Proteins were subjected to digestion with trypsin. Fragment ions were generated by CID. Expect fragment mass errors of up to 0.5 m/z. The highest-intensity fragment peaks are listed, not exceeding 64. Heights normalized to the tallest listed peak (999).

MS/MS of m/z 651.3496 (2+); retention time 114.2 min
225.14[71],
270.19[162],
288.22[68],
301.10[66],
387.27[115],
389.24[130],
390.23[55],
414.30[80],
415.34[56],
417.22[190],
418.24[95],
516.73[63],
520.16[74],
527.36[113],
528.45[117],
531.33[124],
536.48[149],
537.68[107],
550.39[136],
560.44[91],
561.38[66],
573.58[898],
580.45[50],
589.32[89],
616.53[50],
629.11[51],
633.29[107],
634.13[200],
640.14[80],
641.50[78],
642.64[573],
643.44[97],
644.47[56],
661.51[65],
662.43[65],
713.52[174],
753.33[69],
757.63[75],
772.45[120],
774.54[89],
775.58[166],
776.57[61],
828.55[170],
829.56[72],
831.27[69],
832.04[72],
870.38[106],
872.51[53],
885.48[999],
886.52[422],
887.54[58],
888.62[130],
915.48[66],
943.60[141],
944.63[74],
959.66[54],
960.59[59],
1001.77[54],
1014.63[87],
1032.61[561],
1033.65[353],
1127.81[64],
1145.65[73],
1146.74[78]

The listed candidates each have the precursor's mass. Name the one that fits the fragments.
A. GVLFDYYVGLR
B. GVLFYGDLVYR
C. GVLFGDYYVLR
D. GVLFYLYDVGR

Result: C, GVLFGDYYVLR.

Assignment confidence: secure
Annotation: 270.19 (b3), 288.22 (y2), 387.27 (y3), 389.24 (a4), 417.22 (b4), 516.73 (y8++), 550.39 (y4), 573.58 (y9++), 589.32 (b6), 642.64 (precursor-H2O++), 713.52 (y5), 828.55 (y6), 829.56 (y6 isotope), 885.48 (y7), 886.52 (y7 isotope), 915.48 (b8), 1014.63 (b9 or y8-H2O), 1032.61 (y8), 1033.65 (y8 isotope), 1145.65 (y9)